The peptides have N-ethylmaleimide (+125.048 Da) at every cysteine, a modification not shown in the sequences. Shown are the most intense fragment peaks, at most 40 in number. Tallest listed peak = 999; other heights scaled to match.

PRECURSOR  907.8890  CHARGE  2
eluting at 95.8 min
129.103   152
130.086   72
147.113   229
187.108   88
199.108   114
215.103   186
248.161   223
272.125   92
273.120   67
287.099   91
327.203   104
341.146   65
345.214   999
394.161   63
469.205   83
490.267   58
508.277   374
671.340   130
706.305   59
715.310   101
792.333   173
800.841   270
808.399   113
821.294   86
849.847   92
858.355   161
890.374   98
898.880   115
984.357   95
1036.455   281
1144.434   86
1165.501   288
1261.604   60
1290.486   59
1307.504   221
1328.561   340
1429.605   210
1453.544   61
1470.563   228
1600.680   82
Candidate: VDGNTYECHYYPTK, 99%
Modified residues: only the fixed ones; Error: +0.9 ppm; Cleavages seen: 13 of 13; Source protein: Filamin-A (cher, Q9VEN1); Residues: 507-520; Protein's organism: Drosophila melanogaster; Measured neutral mass: 1813.763 Da; Residues the ladder does not order: none
Explained peaks:
m/z 129.103: y1-H2O
m/z 130.086: y1-NH3
m/z 147.113: y1
m/z 187.108: a2
m/z 199.108: int. PT
m/z 215.103: b2
m/z 248.161: y2
m/z 272.125: b3
m/z 273.120: int. GNT
m/z 287.099: int. DGN
m/z 327.203: y3-H2O
m/z 345.214: y3
m/z 394.161: int. TYE
m/z 469.205: b5-H2O
m/z 490.267: y4-H2O
m/z 508.277: y4
m/z 671.340: y5
m/z 706.305: y10-H2O++
m/z 715.310: y10++
m/z 792.333: y12-NH3++
m/z 800.841: y12++
m/z 808.399: y6
m/z 849.847: y13-NH3++
m/z 858.355: y13++
m/z 898.880: prec-H2O++
m/z 1036.455: y7
m/z 1144.434: b9
m/z 1165.501: y8
m/z 1307.504: b10
m/z 1328.561: y9
m/z 1429.605: y10
m/z 1453.544: b11-NH3
m/z 1470.563: b11
m/z 1600.680: y12

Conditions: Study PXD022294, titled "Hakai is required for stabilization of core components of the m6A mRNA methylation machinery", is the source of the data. Biological source: Drosophila melanogaster. Digest: trypsin. Instrument: Q Exactive Plus, HCD.